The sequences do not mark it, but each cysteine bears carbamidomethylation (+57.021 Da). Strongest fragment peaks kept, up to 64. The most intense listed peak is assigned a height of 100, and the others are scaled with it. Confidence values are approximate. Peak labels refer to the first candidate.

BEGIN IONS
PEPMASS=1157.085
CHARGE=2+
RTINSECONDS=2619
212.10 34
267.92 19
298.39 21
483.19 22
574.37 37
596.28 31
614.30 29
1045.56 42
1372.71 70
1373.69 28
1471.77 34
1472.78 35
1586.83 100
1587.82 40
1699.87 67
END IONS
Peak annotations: y9 at 1045.56, y12 at 1372.71, y13 at 1471.77, y14 at 1586.83, y15 at 1699.87, b2 at 212.10, b5-H2O at 483.19, y13 iso1 at 1472.78
Plausible peptides:
1) NPDSSILDVNNVENEVSNILK [0.90]
PTMs: none
Molecular formula: C97H161N27O38
Cleavages seen: 6 of 20
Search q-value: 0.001
Measured neutral mass: 2312.155 Da

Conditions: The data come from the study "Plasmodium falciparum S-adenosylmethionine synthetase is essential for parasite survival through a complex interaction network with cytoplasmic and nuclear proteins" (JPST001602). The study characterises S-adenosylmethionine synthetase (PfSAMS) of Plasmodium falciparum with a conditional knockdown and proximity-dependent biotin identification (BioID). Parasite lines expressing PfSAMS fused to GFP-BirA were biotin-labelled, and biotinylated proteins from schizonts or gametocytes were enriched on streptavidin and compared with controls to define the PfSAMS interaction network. The sample: organism: Plasmodium falciparum; strain: NF54; extract: streptavidin pull-down of biotinylated proteins; method: nanoLC-MS/MS Orbitrap Exploris 480 DDA positive mode. The digesting enzyme was trypsin. Which fragmentation method? HCD.